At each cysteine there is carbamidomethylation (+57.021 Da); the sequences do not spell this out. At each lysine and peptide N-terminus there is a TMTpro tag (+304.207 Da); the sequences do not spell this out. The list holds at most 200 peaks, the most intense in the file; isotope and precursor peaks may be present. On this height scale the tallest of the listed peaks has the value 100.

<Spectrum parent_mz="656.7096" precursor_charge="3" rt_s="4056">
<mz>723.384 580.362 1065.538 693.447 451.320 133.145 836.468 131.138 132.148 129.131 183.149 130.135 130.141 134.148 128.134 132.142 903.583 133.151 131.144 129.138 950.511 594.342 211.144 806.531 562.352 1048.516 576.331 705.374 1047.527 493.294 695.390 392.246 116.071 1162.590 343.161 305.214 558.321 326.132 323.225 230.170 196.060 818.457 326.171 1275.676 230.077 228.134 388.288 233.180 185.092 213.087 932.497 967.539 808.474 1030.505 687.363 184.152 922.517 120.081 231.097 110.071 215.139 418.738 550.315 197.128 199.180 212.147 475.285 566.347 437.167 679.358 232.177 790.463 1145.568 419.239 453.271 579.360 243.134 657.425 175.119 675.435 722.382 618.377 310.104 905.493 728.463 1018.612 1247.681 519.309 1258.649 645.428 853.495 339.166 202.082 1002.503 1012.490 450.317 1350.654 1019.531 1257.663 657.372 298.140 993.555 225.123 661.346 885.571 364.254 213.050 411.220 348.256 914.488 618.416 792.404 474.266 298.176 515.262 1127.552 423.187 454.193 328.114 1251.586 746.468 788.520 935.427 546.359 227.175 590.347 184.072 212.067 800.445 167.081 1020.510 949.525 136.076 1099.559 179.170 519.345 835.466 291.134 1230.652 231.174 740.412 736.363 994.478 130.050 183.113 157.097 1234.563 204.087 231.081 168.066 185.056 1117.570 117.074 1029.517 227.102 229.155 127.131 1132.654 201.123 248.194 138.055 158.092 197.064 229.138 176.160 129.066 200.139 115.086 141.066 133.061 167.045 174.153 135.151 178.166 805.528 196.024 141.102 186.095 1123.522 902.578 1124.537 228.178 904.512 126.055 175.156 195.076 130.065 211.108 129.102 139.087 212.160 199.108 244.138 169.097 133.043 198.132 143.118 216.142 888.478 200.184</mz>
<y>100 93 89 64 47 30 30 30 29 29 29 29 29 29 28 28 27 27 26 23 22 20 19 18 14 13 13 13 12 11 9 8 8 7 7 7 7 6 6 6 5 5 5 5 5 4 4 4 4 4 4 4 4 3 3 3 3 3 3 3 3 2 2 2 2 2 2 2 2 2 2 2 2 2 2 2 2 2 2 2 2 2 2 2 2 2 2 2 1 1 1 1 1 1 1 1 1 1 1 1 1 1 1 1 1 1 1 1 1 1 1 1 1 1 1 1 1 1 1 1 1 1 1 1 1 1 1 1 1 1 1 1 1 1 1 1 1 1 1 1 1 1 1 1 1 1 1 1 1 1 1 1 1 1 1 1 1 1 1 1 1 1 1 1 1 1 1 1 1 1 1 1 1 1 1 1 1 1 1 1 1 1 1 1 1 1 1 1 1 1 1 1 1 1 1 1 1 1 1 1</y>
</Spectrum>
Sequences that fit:
- STTELNDPLIEK (99%)
Modified residues: only the fixed ones | Formula: C74[13C]14H148N16[15N]4O29 | Theoretical neutral mass: 1967.1072 Da | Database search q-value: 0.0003 | Measured neutral mass: 1967.107 Da
Peak labels:
* 723.384 = b4
* 580.362 = y2
* 1065.538 = b7
* 693.447 = y3
* 451.320 = y1
* 133.145 = reporter ion
* 836.468 = b5
* 131.138 = reporter ion
* 132.148 = reporter ion
* 129.131 = reporter ion
* 183.149 = PL-CO internal
* 130.135 = reporter ion
* 130.141 = reporter ion
* 134.148 = reporter ion
* 128.134 = reporter ion
* 132.142 = reporter ion
* 903.583 = y5
* 133.151 = reporter ion
* 131.144 = reporter ion
* 129.138 = reporter ion
* 950.511 = b6
* 594.342 = b3
* 211.144 = PL internal
* 806.531 = y4
* 562.352 = y2-H2O
* 1048.516 = b7-NH3
* 576.331 = b3-H2O
* 705.374 = b4-H2O
* 1047.527 = b7-H2O
* 493.294 = b2
* 695.390 = a4
* 392.246 = b1
* 1162.590 = b8
* 343.161 = LND internal
* 305.214 = tag ion
* 558.321 = y7-NH3^2
* 818.457 = b5-H2O
* 326.171 = DPL internal
* 1275.676 = b9
* 230.077 = ND internal
* 228.134 = LN internal
* 185.092 = DP-CO internal
* 213.087 = DP internal
* 932.497 = b6-H2O
* 808.474 = a5
* 184.152 = PL-CO internal isotope
* 922.517 = a6
* 231.097 = TE internal
* 215.139 = EL-CO internal
* 199.180 = LI-CO internal
* 212.147 = PL internal isotope
* 475.285 = b2-H2O
* 566.347 = a3
* 1145.568 = b8-NH3
* 453.271 = PLIE internal
* 243.134 = EL internal
* 675.435 = y3-H2O
* 1018.612 = y6
* 1247.681 = a9
* 1258.649 = b9-NH3
* 202.082 = ND-CO internal
* 1257.663 = b9-H2O
* 225.123 = EL-H2O internal
* 885.571 = y5-H2O
* 364.254 = a1
* 788.520 = y4-H2O
* 227.175 = LI internal
* 231.081 = ND internal isotope
* 127.131 = reporter ion
* 1132.654 = y7
* 229.138 = LN internal isotope
* 200.139 = LN-CO internal
* 135.151 = reporter ion
* 186.095 = DP-CO internal isotope
* 228.178 = LI internal isotope
* 244.138 = EL internal isotope
* 216.142 = EL-CO internal isotope
* 200.184 = LI-CO internal isotope

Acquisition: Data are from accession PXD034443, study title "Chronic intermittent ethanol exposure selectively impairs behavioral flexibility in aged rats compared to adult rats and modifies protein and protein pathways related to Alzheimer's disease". Source species: Rattus norvegicus. Recorded for this sample: material: hippocampus; time: aged (70 weeks old at start); tmt mix: ethanol gavage and water gavage rats; fraction: 18. Peptides were produced with trypsin as the protease. Analysis was carried out on Q Exactive HF.